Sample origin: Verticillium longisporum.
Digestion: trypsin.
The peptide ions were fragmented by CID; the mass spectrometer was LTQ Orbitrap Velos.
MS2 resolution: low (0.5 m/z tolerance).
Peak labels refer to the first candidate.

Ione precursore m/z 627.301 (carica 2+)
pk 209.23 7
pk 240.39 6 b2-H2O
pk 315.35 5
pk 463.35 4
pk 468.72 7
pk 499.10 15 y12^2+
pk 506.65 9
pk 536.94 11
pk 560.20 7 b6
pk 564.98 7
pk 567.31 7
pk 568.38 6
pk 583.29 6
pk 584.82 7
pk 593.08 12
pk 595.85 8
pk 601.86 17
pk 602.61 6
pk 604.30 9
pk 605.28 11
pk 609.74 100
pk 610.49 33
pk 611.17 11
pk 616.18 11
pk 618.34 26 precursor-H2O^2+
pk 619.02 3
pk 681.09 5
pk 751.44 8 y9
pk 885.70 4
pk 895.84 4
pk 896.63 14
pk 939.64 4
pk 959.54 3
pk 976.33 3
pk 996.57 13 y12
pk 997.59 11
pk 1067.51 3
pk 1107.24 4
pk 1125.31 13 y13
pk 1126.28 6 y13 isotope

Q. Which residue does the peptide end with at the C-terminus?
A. Residue: lysine (K).

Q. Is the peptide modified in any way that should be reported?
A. No, none.

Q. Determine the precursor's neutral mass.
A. A neutral mass of 1252.587 Da follows from (m/z − 1.00728) × 2.

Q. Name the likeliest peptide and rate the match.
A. KETGSGSTGTSGGK
Reliability: firm, 99%

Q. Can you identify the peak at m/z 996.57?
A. The peak at m/z 996.57 is assigned to y12, which represents the last 12 residues (TGSGSTGTSGGK), charge 1+.

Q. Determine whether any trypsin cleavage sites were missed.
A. Yes, 1: after K1.